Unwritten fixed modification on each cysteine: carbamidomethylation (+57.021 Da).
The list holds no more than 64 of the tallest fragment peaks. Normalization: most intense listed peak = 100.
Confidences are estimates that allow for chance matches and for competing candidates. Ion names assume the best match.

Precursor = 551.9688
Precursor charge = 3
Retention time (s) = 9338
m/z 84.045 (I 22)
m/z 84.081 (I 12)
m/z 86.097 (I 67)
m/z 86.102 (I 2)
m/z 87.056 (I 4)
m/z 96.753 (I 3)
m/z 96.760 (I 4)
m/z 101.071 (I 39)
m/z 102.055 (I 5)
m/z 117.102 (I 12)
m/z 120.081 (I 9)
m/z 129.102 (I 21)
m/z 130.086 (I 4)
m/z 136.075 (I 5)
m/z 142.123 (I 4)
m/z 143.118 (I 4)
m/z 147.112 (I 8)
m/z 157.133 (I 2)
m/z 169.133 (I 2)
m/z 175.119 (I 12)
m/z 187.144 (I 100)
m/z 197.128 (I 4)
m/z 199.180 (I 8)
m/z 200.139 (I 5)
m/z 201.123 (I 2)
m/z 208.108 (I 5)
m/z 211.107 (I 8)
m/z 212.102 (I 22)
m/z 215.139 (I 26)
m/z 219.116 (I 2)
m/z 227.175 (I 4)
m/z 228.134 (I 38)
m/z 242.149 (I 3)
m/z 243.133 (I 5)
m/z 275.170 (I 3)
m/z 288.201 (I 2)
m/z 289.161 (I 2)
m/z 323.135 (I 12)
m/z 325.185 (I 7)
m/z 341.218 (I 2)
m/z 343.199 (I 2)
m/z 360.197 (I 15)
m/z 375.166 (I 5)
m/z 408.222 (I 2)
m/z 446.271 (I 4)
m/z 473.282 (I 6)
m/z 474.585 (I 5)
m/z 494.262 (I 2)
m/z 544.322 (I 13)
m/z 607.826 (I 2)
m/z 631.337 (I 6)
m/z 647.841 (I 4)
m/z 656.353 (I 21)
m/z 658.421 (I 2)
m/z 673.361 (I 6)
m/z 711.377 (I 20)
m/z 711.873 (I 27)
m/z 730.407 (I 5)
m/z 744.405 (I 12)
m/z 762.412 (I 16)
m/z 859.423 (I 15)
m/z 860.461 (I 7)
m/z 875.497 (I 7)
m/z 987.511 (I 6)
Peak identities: {"y(1)": 175.119, "y(2)": 289.161, "y(3)": 360.197, "y(4)": 473.282, "y(5)": 544.322, "y(6)": 673.361, "y(7)": 744.405, "y(8)": 859.423, "y(9)": 987.511, "y(9) 2+": 494.262, "y(11) 2+": 607.826, "y(12) 2+": 656.353, "b(2)": 215.139, "b(3)": 343.199, "y(13)-H2O 2+": 711.377, "y(13)-NH3 2+": 711.873, "b(2)-H2O": 197.128, "b(3)-H2O": 325.185, "a(2)": 187.144, "internal NL-CO": 200.139, "internal PN": 212.102, "internal NL": 228.134, "internal IQ": 242.149, "immonium E-H2O": 84.045, "immonium K-NH3": 84.081, "immonium L/I": 86.097, "immonium N": 87.056, "immonium Q": 101.071, "immonium E": 102.055}
Peptide call: TIQPNLKDAEALANR (high)
Modifications: none
Explained intensity: 72%
Backbone bonds with an ion: 12 of 14
Source protein: Death domain-containing protein (TRIADDRAFT_24276, B3RVS2)
Location: 89-103
Observed mass: 1652.885 Da
Residues the ladder does not order: T1-I2, N5-L6

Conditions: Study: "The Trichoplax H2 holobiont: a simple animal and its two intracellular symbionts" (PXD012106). Sample source (organism): Trichoplax sp. H2. Sample details: material: whole animals. The enzyme used for digestion was trypsin. For these measurements the instrument was Q Exactive and fragmentation was done by HCD.